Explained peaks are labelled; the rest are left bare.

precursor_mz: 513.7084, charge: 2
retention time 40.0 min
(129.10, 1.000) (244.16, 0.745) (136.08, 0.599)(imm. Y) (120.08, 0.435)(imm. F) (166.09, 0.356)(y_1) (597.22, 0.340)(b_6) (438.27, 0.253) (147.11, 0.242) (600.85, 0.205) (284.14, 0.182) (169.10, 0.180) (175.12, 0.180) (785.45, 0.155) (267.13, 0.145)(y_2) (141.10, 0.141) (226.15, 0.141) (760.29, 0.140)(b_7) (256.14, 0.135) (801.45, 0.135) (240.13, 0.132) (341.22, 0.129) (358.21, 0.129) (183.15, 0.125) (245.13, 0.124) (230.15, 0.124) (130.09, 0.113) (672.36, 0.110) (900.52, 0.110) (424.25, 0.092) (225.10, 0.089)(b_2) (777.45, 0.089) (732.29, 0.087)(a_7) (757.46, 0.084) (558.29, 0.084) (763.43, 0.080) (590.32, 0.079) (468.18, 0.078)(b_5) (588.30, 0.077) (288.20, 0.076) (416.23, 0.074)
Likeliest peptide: HSDAGEYTF
Match confidence: almost certain
Runners-up: none
Mods: none | Elemental formula: C45H59N11O17 | Theoretical neutral mass: 1025.4090 Da | Share of listed intensity explained: 29% | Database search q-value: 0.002 | Source protein: Titin (Ttn, A2ASS6) | Taxon: Mus musculus | Cleavage: one end was not made by the enzyme

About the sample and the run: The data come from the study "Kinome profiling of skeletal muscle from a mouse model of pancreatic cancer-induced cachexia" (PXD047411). The origin of the sample is Mus musculus. Protease used: trypsin. The fragmentation method was HCD, and the measurements were made on Q Exactive HF.